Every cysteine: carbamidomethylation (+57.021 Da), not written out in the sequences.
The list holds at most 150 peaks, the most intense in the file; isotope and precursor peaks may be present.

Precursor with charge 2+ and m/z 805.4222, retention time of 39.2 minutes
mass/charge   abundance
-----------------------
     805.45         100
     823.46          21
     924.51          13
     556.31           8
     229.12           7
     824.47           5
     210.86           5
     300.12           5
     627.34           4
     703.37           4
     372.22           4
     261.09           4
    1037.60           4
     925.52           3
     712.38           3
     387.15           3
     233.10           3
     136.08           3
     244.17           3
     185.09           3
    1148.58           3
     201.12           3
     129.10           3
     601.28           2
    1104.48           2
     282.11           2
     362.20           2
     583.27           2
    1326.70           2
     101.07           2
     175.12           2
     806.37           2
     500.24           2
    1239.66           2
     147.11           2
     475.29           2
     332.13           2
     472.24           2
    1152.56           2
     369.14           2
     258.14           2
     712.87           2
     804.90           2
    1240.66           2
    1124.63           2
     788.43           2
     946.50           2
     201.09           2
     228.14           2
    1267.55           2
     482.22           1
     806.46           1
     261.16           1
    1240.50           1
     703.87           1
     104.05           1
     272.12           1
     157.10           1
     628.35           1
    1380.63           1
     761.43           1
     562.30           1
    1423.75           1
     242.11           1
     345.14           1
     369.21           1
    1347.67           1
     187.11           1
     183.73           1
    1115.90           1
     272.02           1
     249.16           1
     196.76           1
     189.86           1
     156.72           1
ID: VSPSDSLTPVAPNTPK (confidence 99%)
Chemical formula: C70H116N18O25; Precursor error: -3.8 ppm; Share of listed intensity explained: 38%; Bond coverage: 11 of 15; From protein: Dedicator of cytokinesis protein 11-like isoform X1 (LOC116302267, A0A6P8IKS3); Location: 1401-1416; Stretches of unproven order: V1-S2, P9-V10, P12-T14
Labelled peaks: 823.46 -> y8, 924.51 -> y9, 556.31 -> y5, 824.47 -> y8 M+1, 300.12 -> int(PSD), 627.34 -> y6, 703.37 -> y14-H2O++, 1037.60 -> y10, 925.52 -> y9 M+1, 712.38 -> y14++, 387.15 -> int(SPSD), 244.17 -> y2, 185.09 -> int(SP), 201.12 -> int(SL), 129.10 -> y1-H2O, 601.28 -> int(PSDSLT), 282.11 -> int(PSD-H2O), 1326.70 -> y13, 500.24 -> int(PSDSL), 1239.66 -> y12, 147.11 -> y1, 712.87 -> y14++ M+1, 1240.66 -> y12 M+1, 1124.63 -> y11, 703.87 -> y14-H2O++ M+1, 272.12 -> int(SPS), 157.10 -> int(SP-CO), 628.35 -> y6 M+1, 1423.75 -> y14, 369.21 -> int(TPVA), 187.11 -> b2

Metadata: Sample organism: Actinia fragacea. Recorded for this sample: material: nematocysts; extract: SDT buffer protein extract, trypsin digest. Enzyme: trypsin. MS instrument: Q Exactive HF.